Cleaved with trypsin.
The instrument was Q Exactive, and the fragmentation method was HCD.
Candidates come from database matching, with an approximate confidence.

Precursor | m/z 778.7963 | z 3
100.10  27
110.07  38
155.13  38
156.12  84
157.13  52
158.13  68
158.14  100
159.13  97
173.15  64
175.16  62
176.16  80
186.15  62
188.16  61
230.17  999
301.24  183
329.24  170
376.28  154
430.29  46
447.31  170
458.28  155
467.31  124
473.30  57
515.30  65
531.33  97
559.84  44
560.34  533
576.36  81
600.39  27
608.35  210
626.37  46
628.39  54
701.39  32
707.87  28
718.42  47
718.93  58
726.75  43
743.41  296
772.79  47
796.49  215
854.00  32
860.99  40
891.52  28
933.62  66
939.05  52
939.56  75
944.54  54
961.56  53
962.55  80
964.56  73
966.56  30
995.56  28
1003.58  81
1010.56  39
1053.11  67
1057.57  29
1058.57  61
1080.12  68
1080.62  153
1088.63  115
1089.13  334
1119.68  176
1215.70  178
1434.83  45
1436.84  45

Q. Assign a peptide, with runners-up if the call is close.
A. [+229.1629]-VEGLDK[+229.1629]DGEK[+229.1629]EAK[+229.1629] [0.99]

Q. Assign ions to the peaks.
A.
230.17  cleaved tag
301.24  a1
329.24  b1
376.28  y1
430.29  a2
447.31  y2
458.28  b2
467.31  y4^2
473.30  internal DK[+229.1629]
515.30  b3
560.34  y6^2
576.36  y3
600.39  a4
608.35  b7^2
626.37  y11^3
628.39  b4
701.39  b9^2
743.41  b5
772.79  prec-H2O^3
796.49  y8^2
854.00  y9^2
933.62  y4
939.05  y11^2
939.56  y11^2 iso1
944.54  b11^2
1003.58  y12^2
1119.68  y6
1215.70  b7